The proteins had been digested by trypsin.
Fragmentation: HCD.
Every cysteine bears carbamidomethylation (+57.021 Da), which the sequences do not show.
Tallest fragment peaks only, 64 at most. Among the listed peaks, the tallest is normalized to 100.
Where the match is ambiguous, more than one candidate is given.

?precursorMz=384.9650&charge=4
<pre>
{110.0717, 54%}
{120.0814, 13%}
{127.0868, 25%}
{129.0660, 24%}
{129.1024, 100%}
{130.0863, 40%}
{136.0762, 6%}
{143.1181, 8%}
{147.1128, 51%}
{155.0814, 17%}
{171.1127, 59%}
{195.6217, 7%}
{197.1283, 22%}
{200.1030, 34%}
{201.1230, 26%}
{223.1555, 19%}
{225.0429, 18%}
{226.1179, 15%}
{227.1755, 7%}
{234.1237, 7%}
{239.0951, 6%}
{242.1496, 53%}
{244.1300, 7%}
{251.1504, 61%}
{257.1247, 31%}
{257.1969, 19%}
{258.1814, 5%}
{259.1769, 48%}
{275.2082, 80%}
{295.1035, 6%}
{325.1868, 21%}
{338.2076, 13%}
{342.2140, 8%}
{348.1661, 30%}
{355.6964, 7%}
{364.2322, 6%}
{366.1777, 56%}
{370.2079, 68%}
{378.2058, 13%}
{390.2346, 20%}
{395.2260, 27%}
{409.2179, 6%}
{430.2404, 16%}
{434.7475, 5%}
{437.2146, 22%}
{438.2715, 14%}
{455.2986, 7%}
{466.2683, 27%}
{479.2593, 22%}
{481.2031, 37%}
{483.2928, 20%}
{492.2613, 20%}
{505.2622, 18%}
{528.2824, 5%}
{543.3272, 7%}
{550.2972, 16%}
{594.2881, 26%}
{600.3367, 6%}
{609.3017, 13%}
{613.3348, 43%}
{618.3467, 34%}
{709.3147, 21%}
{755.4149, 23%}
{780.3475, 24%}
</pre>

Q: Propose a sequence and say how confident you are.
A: {"LGAQLADLHLDN[Deamidated]KK": "near certain"}

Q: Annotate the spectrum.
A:
110.07 → imm. H
129.10 → y1-18
130.09 → y1-17
143.12 → a2
147.11 → y1
171.11 → b2
195.62 → y3^2
242.15 → b3
244.13 → y4-18^2
257.12 → internal-GAQ
257.20 → y2-18
258.18 → y2-17
275.21 → y2
342.21 → a4
364.23 → internal-LHL
366.18 → internal-DLH
370.21 → b4
378.21 → y6^2
390.23 → y3
434.75 → y7^2
437.21 → internal-ADLH
455.30 → a5
466.27 → b5-17
479.26 → internal-DLHL
481.20 → internal-HLDN[Deamidated]
483.29 → b5
492.26 → y8^2
505.26 → y4
600.34 → y5-18
618.35 → y5